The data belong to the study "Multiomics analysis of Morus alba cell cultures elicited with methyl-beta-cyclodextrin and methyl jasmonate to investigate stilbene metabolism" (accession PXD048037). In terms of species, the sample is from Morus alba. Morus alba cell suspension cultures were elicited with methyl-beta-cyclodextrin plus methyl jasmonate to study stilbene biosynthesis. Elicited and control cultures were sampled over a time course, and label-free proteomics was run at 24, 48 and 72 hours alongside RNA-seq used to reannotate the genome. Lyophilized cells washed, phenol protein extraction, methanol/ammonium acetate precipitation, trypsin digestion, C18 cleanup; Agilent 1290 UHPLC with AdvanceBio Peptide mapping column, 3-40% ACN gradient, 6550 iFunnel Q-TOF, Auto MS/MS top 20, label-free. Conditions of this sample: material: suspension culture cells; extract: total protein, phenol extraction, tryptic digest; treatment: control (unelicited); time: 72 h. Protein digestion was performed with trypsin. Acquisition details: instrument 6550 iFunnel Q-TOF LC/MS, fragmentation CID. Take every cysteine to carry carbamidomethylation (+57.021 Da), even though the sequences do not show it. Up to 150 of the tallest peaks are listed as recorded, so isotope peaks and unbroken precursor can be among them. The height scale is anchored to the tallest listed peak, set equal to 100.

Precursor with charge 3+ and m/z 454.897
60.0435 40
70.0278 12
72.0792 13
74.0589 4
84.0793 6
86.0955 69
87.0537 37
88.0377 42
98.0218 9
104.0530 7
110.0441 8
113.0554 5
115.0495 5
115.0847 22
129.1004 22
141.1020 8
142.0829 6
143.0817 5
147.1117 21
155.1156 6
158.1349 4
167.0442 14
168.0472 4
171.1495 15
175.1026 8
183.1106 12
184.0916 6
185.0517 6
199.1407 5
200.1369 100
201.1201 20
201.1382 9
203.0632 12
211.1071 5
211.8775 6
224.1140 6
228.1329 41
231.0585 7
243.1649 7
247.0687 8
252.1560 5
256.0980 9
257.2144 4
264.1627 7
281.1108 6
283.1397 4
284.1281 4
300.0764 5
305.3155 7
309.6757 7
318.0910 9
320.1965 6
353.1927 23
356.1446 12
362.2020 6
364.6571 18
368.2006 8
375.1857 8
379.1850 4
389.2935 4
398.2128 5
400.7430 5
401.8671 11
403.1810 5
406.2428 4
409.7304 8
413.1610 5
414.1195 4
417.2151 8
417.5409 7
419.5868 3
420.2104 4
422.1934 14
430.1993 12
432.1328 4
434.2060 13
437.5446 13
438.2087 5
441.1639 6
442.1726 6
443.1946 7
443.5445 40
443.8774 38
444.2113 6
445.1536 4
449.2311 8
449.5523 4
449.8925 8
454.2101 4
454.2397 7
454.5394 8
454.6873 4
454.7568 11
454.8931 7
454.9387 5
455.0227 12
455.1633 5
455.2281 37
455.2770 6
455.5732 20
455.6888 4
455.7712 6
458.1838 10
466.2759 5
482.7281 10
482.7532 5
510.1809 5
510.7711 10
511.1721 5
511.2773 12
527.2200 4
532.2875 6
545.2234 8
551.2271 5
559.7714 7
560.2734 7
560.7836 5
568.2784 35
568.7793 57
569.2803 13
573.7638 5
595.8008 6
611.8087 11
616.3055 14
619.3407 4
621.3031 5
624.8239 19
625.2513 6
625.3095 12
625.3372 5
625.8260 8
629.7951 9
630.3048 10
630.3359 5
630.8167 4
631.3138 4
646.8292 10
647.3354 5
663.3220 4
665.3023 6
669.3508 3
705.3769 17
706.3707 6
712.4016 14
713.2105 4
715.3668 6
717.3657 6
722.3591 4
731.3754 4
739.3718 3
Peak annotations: y1 147.1117; y1(2+) 74.0589; y5(2+) 309.6757; y6 705.3769; y6(2+) 353.1927; y7(2+) 409.7304; y9(2+) 510.7711; y10(2+) 568.2784; y10(3+) 379.1850; y11(2+) 624.8239; b2 228.1329; b4 458.1838; b5 545.2234; y1-H2O 129.1004; y10-NH3(2+) 559.7714; y11-NH3(2+) 616.3055; b2-NH3 211.1071; b4-NH3 441.1639; a1 87.0537; a2 200.1369; precursor(3+) 454.8931; internal-DDS 318.0910; internal-DSIS 403.1810; imm. S 60.0435; imm. K-NH3 84.0793; imm. L/I 86.0955; a2 iso1 201.1382; y9(2+) iso1 511.2773; y10-NH3(2+) iso1 560.2734
Interpretation: NLDDSISDDKLK
Reliability: almost certain
PTMs: none; Cleavages seen: 8 of 11; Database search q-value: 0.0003